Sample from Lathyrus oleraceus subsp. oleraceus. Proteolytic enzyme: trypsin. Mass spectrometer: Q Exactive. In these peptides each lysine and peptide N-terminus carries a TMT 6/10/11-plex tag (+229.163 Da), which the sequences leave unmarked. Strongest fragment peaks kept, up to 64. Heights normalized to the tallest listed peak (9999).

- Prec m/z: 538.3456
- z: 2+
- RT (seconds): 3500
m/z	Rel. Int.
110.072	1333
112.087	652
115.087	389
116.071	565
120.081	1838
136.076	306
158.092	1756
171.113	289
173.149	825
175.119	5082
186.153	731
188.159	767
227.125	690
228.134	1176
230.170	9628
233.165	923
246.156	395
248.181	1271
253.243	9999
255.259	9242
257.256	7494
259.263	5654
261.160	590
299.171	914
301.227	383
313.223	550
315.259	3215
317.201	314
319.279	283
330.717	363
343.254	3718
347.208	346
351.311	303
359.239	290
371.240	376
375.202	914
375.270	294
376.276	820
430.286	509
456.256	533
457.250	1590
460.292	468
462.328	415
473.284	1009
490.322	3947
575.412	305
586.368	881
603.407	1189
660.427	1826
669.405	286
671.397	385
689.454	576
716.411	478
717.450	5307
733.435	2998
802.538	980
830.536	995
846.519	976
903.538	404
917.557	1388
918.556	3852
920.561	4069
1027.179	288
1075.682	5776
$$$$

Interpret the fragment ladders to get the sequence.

The neutral mass of the precursor (m/z 538.3456, 2+) is 1074.677 Da.

y ladder as read from the C-terminus, with water plus a proton (19.018) as the base:
y1 175.119: +156.101 = R
y2 246.156: +71.037 = A
y3 359.239: +113.083 = L/I
y 473.284: +114.045 = tentatively N, or G + G
y 586.368: +113.084 = L/I
y 733.435: +147.067 = F
The whole peptide (MH+) lies 342.25 above the last y ion, matching L/I with the terminal +229.16

b series, N-terminal residue first, counted from a proton (1.007):
b1 343.254: +342.247 = L/I with the terminal +229.16
b2 490.322: +147.068 = F
b3 603.407: +113.085 = L/I
b4 660.427: +57.020 = G
b5 717.450: +57.023 = G
b6 830.536: +113.086 = L/I
Gap between the last b ion and the whole peptide (MH+, less water): 227.14 = perhaps A + R, or L/I + N, or Q + V (order unknown)

The matching peptide is IFIGGLAR; 1074.675 Da is its calculated mass. Telling L from I takes more than these masses.

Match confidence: very strong, 99%
Peaks accounted for:
y1: 175.119
y2: 246.156
y3: 359.239
y5: 473.284
y6: 586.368
y7: 733.435
b1: 343.254
b2: 490.322
b3: 603.407
b4: 660.427
b5: 717.450
b6: 830.536
y1-NH3: 158.092
y5-NH3: 456.256
y7-NH3: 716.411
a1: 315.259
a2: 462.328
a3: 575.412
a5: 689.454
a6: 802.538
prec: 1075.682
internal IGG: 228.134
internal GGLA: 299.171
internal FIGG: 375.202
immonium R-NH3: 112.087
immonium F: 120.081
intact tag: 230.170